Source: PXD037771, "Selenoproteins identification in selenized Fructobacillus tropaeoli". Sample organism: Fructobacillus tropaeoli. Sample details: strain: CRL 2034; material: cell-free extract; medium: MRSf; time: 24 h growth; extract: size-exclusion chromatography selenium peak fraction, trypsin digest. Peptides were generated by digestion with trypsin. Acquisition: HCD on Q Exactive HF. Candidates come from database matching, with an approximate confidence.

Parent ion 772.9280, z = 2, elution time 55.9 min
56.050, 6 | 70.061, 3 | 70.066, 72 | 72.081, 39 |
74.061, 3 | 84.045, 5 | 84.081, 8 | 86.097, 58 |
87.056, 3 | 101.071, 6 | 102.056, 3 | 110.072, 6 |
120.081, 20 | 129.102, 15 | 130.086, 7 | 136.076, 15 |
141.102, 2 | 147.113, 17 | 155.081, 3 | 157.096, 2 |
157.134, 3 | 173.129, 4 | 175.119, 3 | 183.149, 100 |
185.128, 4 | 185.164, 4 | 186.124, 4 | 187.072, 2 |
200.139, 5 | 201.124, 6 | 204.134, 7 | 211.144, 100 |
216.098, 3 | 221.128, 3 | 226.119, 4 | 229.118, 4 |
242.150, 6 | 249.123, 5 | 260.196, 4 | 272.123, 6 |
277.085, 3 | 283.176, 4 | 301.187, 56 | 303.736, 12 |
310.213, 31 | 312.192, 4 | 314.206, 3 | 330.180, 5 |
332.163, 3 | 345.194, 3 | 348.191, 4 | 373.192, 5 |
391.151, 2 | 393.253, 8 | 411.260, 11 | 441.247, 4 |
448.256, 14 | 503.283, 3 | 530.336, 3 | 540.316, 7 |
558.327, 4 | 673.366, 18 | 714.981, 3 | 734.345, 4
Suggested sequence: PIVTFVNTPGAFPGK
Chance of being right: 99%
Lower-ranked matches: nothing close
Modifications: none; Elemental formula: C74H113N17O19; Monoisotopic mass: 1543.8399 Da; Precursor mass error: +1.0 ppm; Bond coverage: 9 of 14; Neutral mass: 1543.841 Da
Explained peaks:
70.066 → Imm-P
72.081 → Imm-V
74.061 → Imm-T
84.081 → Imm-K-NH3
86.097 → Imm-L/I
87.056 → Imm-N
120.081 → Imm-F
129.102 → y1-H2O+
130.086 → y1-NH3+
147.113 → y1+
155.081 → internal PG
173.129 → internal VT-CO
183.149 → a2+
186.124 → y2-H2O+
201.124 → internal VT
204.134 → y2+
211.144 → b2+
216.098 → internal NT
221.128 → internal TF-CO
226.119 → internal PGA
249.123 → internal TF
283.176 → y3-H2O+
301.187 → y3+
310.213 → b3+
314.206 → internal IVT
330.180 → internal VTF-H2O
348.191 → internal VTF
393.253 → b4-H2O+
411.260 → b4+
448.256 → y4+
530.336 → a5+
540.316 → b5-H2O+
558.327 → b5+
673.366 → y7+